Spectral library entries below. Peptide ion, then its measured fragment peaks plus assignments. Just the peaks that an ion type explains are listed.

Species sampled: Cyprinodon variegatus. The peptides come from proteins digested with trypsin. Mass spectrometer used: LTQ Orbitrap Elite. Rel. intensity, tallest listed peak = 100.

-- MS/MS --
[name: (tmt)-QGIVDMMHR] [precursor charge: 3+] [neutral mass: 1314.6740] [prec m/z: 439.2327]
m/z	norm. int.	assignment
104.052	10	imm(M)
110.071	23	imm(H)
112.087	2	imm(R-NH3)
158.092	5	y1-NH3
175.119	29	y1
215.103	2	internal VD
219.080	5	internal DM-CO
230.170	15	intact tag
241.112	2	internal MH-CO
247.075	3	internal DM
269.107	8	internal MH
294.168	2	y2-H2O
295.151	19	y2-NH3
312.178	18	y2
330.234	22	a1
358.229	37	b1
387.256	10	a2
398.224	2	b2-NH3
400.147	2	internal MMH
415.250	100	b2
426.192	5	y3-NH3
443.219	19	y3
500.339	40	a3
528.334	34	b3
557.233	3	y4-NH3
574.259	21	y4
627.401	3	b4
672.260	5	y5-NH3
689.286	29	y5
742.430	12	b5
788.354	7	y6
ID confidence: 99%

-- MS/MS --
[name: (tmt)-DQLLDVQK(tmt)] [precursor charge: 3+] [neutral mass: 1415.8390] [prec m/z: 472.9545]
m/z	norm. int.	assignment
101.071	6	imm(Q)
187.108	16	internal DV-CO
201.124	2	internal LD-CO
215.103	1	internal DV
229.118	6	internal LD
230.170	49	intact tag
345.197	70	b1
359.249	2	y1-NH3
376.276	84	y1
445.260	8	a2
486.324	6	y2-H2O
487.308	43	y2-NH3
504.334	75	y2
558.344	47	a3
569.314	4	b3-NH3
586.340	100	b3
603.402	16	y3
671.428	3	a4
699.423	19	b4
701.404	4	y4-NH3
718.429	21	y4
814.450	74	b5
831.506	2	y5
913.516	2	b6
ID confidence: 99%

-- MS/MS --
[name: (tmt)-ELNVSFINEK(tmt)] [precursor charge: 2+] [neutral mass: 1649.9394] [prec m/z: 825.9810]
m/z	norm. int.	assignment
230.170	100	intact tag
331.218	17	a1
359.213	37	b1
376.276	11	y1
444.303	9	a2
472.298	8	b2
505.319	6	y2
586.339	29	b3
619.362	13	y3
657.412	9	a4
685.408	11	b4
732.444	7	y4
754.428	7	b5-H2O
772.439	21	b5
879.513	4	y5
901.497	10	b6-H2O
919.507	8	b6
ID confidence: 99%

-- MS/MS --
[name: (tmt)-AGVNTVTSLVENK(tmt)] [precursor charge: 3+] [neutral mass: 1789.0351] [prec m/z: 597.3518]
m/z	norm. int.	assignment
173.128	12	internal TV-CO
183.113	3	internal TV-H2O
201.123	8	internal TV
230.170	50	intact tag
301.207	4	b1
358.229	20	b2
376.275	25	y1
429.301	8	a3
457.297	31	b3
473.289	4	y2-NH3
490.319	42	y2
543.344	6	a4
571.340	72	b4
601.345	5	y3-H2O
619.362	65	y3
644.392	21	a5
654.378	33	b5-H2O
672.388	100	b5
718.430	39	y4
743.464	4	a6
771.457	12	b6
831.509	6	y5
872.501	5	b7
918.538	6	y6
941.524	26	b8-H2O
959.532	11	b8
1019.589	5	y7
ID confidence: 99%